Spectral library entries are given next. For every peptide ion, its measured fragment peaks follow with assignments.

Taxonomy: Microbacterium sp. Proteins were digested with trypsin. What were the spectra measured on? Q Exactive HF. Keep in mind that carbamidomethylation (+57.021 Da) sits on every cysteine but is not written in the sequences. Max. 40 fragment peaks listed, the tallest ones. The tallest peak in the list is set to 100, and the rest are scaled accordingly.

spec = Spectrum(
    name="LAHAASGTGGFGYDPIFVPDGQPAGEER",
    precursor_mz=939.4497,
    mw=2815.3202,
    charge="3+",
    mz=[211.145, 213.088, 219.149, 287.136, 304.163, 322.186, 326.172, 358.213, 398.168, 457.282, 464.260, 490.227, 647.772, 658.318, 766.380, 823.410, 843.400, 844.392, 958.432, 970.471, 1027.496, 1055.477, 1154.550, 1190.565, 1301.608, 1305.586, 1511.765, 1515.736, 1662.765, 1761.854],
    intensity=[11, 3, 3, 2, 6, 2, 2, 8, 6, 2, 2, 2, 2, 22, 2, 5, 23, 3, 3, 7, 3, 100, 15, 6, 11, 22, 2, 3, 2, 3],
    assignment=["int. PI", "int. DP", "", "y2-NH3", "y2", "b3", "int. DPI", "int. PIF", "int. PDGQ", "int. PIFV", "b5", "y4", "", "y6", "b9", "b10", "y8", "", "y9", "b11", "b12", "y10", "y11", "b13", "y12", "b14", "y14", "b16", "b17", "b18"]
)
Est. probability: 99%